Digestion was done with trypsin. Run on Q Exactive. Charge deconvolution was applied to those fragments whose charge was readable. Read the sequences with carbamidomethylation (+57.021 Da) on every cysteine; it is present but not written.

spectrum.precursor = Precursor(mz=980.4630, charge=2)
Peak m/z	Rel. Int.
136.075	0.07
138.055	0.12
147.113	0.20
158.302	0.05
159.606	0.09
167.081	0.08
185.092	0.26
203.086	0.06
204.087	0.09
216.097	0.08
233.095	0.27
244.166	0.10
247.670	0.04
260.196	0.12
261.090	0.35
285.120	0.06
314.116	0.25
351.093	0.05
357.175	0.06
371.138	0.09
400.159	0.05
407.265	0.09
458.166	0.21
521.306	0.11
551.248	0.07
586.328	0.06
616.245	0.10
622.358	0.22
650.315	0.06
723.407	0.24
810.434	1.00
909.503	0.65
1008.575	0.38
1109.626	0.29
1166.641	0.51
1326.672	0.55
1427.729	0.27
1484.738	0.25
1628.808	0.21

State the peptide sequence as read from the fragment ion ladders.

With m/z 980.4630 and charge 2+, the precursor has a neutral mass of 1958.911 Da.

y ions in order from the C-terminus, measured from water plus a proton (19.018):
y1 147.113: +128.095 = K
y2 260.196: +113.083 = L/I
y3 407.265: +147.069 = F
y4 521.306: +114.041 = N
y5 622.358: +101.052 = T
y6 723.407: +101.049 = T
y7 810.434: +87.027 = S
y8 909.503: +99.069 = V
y9 1008.575: +99.072 = V
y10 1109.626: +101.051 = T
y11 1166.641: +57.015 = G
y12 1326.672: +160.031 = C(+57.02)
y13 1427.729: +101.057 = T
y14 1484.738: +57.009 = G
y16 1628.808: +144.070 = possibly G + S (order not shown)
Subtracting the last y ion from MH+: 331.11 = residues left unassigned

The steps fix {331.11}{144.070}GTCGTVVSTTNFLK, where a mass stands for residues that they leave open. Read L as L or I.

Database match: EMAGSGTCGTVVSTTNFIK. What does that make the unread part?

EMA accounts for the 331.11 gap (calc. 331.120).
GS accounts for the 144.070 gap (calc. 144.053).
Total: 1958.908 Da calculated, 1958.911 Da from the precursor.

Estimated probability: 0.99
Peak identities:
mz,ion
147.113,y1
203.086,int. MA
216.097,int. TN
233.095,a2
260.196,y2
261.090,b2
314.116,b3-18
371.138,b4-18
407.265,y3
458.166,b5-18
521.306,y4
616.245,b7-18
622.358,y5
723.407,y6
810.434,y7
909.503,y8
1008.575,y9
1109.626,y10
1166.641,y11
1326.672,y12
1427.729,y13
1484.738,y14
1628.808,y16